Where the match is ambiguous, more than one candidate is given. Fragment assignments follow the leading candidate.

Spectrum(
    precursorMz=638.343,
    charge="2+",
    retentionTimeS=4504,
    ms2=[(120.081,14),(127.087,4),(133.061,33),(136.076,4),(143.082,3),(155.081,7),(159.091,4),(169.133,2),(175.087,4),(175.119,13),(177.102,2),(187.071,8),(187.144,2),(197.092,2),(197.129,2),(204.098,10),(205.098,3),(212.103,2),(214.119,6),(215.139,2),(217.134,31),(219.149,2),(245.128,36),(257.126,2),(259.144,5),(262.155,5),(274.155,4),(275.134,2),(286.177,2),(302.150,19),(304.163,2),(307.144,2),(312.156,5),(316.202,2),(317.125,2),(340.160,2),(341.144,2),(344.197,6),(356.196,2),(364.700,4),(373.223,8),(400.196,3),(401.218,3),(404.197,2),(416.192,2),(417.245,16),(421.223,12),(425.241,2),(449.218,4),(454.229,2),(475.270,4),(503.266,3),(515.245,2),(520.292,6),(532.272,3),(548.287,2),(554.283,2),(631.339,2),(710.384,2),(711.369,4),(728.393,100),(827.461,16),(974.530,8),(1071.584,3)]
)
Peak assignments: y(1)+ = 175.119, y(2)+ = 304.163, y(3)+ = 417.245, y(4)+ = 532.272, y(5)+ = 631.339, y(6)+ = 728.393, y(6)++ = 364.700, y(7)+ = 827.461, y(8)+ = 974.530, y(9)+ = 1071.584, b(2)+ = 205.098, b(3)+ = 302.150, b(4)+ = 449.218, b(5)+ = 548.287, y(4)-NH3+ = 515.245, y(6)-H2O+ = 710.384, y(6)-NH3+ = 711.369, a(2)+ = 177.102, a(3)+ = 274.155, a(4)+ = 421.223, a(5)+ = 520.292, internal GP-CO = 127.087, internal GP = 155.081, internal VP-CO = 169.133, internal VP = 197.129, internal PF-CO = 217.134, internal PF = 245.128, internal PVD = 312.156, internal PFV = 344.197, internal GPFV = 401.218, internal PVDL = 425.241, internal PVDLE = 554.283, Imm-F = 120.081
Top hit: FGPFVPVDLER [0.99]
Molecular formula: C61H90N14O16; Monoisotopic mass: 1274.6659 Da; Share of listed intensity explained: 72%; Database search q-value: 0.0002; Protein: Hsp16-like protein (PTSG_01546, F2U0N4); Organism: Salpingoeca rosetta; Neutral mass: 1274.671 Da

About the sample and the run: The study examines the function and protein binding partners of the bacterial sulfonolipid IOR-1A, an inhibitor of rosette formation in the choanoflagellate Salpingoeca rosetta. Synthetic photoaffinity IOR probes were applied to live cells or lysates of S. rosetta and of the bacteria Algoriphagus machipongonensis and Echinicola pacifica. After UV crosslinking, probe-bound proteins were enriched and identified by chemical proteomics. Digestion protease: trypsin.